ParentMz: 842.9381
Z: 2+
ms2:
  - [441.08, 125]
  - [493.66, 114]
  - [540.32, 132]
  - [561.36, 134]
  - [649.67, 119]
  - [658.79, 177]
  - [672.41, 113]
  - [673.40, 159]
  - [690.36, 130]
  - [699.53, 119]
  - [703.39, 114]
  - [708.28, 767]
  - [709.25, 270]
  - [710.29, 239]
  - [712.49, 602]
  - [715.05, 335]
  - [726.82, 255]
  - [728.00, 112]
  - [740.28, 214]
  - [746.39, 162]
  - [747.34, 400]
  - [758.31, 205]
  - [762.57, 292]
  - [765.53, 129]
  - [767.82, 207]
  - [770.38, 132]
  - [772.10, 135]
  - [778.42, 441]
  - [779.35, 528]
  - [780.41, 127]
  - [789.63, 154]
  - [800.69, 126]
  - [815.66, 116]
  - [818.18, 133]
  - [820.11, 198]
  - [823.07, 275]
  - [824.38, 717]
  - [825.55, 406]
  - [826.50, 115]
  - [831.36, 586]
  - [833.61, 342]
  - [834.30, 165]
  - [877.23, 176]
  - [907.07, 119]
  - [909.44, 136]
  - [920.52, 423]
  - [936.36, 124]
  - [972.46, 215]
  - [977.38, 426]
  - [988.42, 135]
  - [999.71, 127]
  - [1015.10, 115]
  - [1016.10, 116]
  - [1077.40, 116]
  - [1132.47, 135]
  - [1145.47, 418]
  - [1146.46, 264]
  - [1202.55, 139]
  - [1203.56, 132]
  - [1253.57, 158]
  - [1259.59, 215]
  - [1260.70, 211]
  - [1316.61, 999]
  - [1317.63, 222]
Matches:
1. VAVVGGGPAGGC(cam)AAETLAK | 99%
PTMs: carbamidomethylation on C12
Matched intensity: 38%
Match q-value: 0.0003
Organism: Ceratopteris richardii
Residues whose order the peaks leave open: V1-V4, P8-A9, G11-C12, T16-K19
Marked peaks:
mz,ion
540.32,b7
561.36,y5
658.79,y15²⁺
690.36,b9-H2O
703.39,y7
708.28,b9 or y16²⁺
747.34,b10-H2O
765.53,b10
833.61,parent-H2O²⁺
920.52,y9
977.38,y10
1145.47,y12
1146.46,y12 iso1
1202.55,y13
1203.56,y13 iso1
1253.57,b15
1259.59,y14
1260.70,y14 iso1
1316.61,y15
1317.63,y15 iso1

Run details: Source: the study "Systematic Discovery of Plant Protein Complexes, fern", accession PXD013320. The sample originates from Ceratopteris richardii. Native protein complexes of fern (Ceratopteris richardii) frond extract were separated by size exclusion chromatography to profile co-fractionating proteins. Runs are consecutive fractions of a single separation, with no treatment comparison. Recorded for this sample: run type: fraction series; material: frond extract; extract: native extract, size exclusion chromatography. Digestion was done with trypsin. Instrument of acquisition: Orbitrap Fusion. Low-resolution MS/MS; allow 0.5 m/z on fragment masses.